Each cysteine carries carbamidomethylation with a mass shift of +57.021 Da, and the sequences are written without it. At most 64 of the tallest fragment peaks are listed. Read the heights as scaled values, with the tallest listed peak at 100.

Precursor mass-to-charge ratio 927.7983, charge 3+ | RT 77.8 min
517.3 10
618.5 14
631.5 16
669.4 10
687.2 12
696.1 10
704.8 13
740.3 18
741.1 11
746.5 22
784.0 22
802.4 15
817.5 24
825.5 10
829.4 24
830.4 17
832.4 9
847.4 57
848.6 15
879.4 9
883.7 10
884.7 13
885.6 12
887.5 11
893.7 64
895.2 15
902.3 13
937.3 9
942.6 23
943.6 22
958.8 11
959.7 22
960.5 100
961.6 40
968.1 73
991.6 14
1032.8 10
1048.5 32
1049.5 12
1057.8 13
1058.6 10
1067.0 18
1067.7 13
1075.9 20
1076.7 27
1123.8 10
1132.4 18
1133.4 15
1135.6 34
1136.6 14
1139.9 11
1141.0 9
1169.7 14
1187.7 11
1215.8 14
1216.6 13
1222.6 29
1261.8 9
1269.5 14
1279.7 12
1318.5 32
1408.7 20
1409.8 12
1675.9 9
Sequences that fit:
1) LIYQLSELPGTSAQ[Deamidated]GSSGSSAQTEQIK [0.98]
PTMs: deamidation on Q14
Monoisotopic mass: 2780.3716 Da
Mass error: +0.5 ppm
Matched intensity: 59%
Bond coverage: 17 of 26
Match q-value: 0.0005
Taxon: Mesomycoplasma hyopneumoniae
Annotated peaks: 517.3 = y4, 618.5 = y5 +T, 746.5 = y6 +Q, 817.5 = y7 +A, 991.6 = y9 +SS, 1048.5 = y10 +G, 1135.6 = y11 +S, 1222.6 = y12 +S, 1279.7 = y13 +G, 1408.7 = y14 +Q[Deamidated], 704.8 = y14++, 740.3 = y15++ +A, 784.0 = y16++ +S, 968.1 = y20++, 1032.8 = y21++ +E, 847.4 = b7, 960.5 = b8 +L, 1215.8 = b11 +PGT, 1261.8 = b25++, 1318.5 = b26++ +I, 829.4 = b7-H2O, 942.6 = b8-H2O, 631.5 = b5 or y13-H2O++, 1187.7 = a11 or y24-H2O++, 848.6 = b7 iso1, 961.6 = b8 iso1, 1049.5 = y10 iso1, 1136.6 = y11 iso1, 1216.6 = b11 iso1, 1409.8 = y14 iso1

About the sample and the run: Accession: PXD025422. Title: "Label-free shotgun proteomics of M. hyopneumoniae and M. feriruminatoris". The study's record names Mesomycoplasma hyopneumoniae 232 and Mycoplasma feriruminatoris. Sample conditions: strain: 232; material: cells; medium: Hayflick medium without glucose with 0.5% sodium pyruvate; time: 48 h growth. Digested with trypsin. The mass spectrometer used was LTQ Orbitrap Velos, with CID as the fragmentation method. Fragment tolerance: 0.5 m/z.